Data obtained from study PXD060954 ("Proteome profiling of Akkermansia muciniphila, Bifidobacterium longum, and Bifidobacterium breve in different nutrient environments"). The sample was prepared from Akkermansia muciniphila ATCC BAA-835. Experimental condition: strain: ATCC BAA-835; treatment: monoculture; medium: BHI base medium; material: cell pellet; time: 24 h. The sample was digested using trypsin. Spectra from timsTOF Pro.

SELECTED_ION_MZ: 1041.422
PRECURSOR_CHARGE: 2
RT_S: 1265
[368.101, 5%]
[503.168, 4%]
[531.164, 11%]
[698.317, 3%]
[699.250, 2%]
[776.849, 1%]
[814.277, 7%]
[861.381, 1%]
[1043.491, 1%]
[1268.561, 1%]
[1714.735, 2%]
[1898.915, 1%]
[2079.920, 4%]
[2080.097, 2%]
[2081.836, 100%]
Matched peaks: 368.10 (b3) | 503.17 (a4) | 531.16 (b4) | 698.32 (y5) | 699.25 (b6) | 814.28 (b7) | 861.38 (y6) | 1268.56 (y9) | 1714.74 (y13) | 2081.84 (p)
Candidate peptides:
- C[Pyro-carbamidomethyl]SHYPADPYFYYLC[Carbamidomethyl]DK (40%)
Observed mass: 2080.829 Da